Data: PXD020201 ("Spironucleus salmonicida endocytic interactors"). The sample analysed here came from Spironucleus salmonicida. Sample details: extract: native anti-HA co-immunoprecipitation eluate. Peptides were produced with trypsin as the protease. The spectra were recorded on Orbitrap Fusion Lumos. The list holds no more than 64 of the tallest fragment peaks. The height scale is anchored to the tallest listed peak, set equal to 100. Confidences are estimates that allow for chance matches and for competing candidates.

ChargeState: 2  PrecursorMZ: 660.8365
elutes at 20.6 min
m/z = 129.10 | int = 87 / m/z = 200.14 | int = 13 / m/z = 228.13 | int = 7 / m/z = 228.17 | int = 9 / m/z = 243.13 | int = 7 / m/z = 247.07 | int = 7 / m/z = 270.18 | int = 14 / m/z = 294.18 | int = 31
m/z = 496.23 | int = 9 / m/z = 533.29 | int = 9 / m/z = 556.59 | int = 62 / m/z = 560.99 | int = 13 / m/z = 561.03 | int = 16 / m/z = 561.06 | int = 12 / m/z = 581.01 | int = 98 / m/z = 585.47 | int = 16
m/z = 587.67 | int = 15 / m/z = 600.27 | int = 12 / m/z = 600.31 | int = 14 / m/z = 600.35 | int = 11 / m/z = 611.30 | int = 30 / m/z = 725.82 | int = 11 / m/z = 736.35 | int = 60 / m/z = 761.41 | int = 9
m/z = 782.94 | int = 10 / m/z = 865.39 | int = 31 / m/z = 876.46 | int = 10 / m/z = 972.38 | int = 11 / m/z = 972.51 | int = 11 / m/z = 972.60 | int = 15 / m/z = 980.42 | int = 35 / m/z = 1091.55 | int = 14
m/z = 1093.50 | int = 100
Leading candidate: VKLDEPESEFK - confident
Elemental formula: C59H93N13O21
Calculated monoisotopic mass: 1319.6609 Da
Mass error: -1.9 ppm
Taxon: Spironucleus salmonicida
Order not shown by the fragments: P6-E9, F10-K11
Interpreted peaks:
- y1-18, 129.10
- b2, 228.17
- y2, 294.18
- y10^2+, 611.30
- y6, 736.35
- y7, 865.39
- y8, 980.42
- y9, 1093.50